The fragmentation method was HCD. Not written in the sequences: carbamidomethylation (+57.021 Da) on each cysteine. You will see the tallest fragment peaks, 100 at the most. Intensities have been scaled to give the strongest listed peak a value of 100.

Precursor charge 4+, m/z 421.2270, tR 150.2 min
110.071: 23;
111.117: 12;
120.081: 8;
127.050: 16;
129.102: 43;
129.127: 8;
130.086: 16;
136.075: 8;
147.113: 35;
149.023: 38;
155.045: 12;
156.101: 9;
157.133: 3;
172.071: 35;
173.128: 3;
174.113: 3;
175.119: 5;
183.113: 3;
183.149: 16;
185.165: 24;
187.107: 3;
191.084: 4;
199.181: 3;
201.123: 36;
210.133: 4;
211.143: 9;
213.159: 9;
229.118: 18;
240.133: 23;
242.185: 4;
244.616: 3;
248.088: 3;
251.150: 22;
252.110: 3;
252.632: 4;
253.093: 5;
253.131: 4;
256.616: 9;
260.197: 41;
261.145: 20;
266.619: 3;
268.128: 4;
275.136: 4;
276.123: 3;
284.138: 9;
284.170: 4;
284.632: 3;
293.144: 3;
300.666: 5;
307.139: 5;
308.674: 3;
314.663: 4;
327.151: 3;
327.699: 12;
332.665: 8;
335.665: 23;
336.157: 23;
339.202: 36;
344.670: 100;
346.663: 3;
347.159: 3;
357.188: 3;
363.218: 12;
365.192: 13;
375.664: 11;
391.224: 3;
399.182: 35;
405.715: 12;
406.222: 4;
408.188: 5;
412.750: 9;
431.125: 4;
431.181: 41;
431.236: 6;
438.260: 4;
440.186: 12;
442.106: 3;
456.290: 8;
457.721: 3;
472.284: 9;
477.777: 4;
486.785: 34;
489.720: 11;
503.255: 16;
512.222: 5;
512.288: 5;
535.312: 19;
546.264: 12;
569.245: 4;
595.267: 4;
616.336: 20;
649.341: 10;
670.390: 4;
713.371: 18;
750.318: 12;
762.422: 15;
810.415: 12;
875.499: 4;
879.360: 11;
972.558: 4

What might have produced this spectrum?
LHNM(ox)TPPLLHHDLK
How sure: 99%

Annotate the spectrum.
147.113 = y1, 260.197 = y2, 512.288 = y4, 649.341 = y5, 762.422 = y6, 875.499 = y7, 438.260 = y7(2+), 972.558 = y8, 486.785 = y8(2+), 535.312 = y9(2+), 251.150 = b2, 365.192 = b3, 512.222 = b4, 256.616 = b4(2+), 307.139 = b5(2+), 129.102 = y1-H2O, 130.086 = y1-NH3, 242.185 = y2-H2O, 477.777 = y8-H2O(2+), 595.267 = b5-H2O, 346.663 = b6-H2O(2+), 347.159 = b6-NH3(2+), 713.371 = internal-PLLHHD, 110.071 = imm(H)

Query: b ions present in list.
b2, b3, b4 and b5.

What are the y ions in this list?
y1, y2, y4, y5, y6, y7, y8 and y9.

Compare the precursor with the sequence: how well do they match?
Error +1.1 ppm vs. calculated m/z 421.2265.